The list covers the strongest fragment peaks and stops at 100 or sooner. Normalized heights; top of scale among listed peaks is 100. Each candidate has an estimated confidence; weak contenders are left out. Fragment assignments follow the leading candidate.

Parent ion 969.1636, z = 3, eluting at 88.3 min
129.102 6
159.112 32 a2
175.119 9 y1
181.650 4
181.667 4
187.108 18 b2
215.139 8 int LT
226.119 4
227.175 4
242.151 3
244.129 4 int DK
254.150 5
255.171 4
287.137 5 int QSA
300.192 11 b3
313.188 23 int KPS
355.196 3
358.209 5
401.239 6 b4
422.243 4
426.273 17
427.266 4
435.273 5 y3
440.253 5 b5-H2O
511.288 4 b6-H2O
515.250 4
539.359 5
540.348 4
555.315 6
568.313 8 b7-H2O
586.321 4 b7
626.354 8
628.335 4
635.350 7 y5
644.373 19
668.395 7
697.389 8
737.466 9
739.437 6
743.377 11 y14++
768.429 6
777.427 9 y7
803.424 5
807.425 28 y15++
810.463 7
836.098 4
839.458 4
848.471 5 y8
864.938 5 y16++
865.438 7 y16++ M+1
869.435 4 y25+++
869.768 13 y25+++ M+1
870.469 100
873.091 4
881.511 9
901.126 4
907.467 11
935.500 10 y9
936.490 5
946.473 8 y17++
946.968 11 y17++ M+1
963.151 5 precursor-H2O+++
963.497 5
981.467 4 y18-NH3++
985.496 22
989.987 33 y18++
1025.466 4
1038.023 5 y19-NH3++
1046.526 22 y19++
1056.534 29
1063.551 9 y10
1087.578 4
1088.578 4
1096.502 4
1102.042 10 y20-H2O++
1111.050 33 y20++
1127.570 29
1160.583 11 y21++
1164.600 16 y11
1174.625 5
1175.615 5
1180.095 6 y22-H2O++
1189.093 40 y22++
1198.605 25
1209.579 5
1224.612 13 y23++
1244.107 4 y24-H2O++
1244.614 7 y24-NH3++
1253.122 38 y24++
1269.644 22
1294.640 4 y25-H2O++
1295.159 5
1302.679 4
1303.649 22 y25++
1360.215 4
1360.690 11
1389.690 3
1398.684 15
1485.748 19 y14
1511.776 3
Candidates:
1. SVLTGAGVEISYDKPSHTQSAAAAEFLR | 99%
Modified residues: none; Chemical formula: C127H201N35O43; Calculated monoisotopic mass: 2904.4618 Da; Bond coverage: 21 of 27

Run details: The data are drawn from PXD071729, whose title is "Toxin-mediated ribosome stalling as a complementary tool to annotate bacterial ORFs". Source species: Mycobacterium tuberculosis H37Rv. The enzyme used for digestion was trypsin. Acquisition instrument: Orbitrap Eclipse.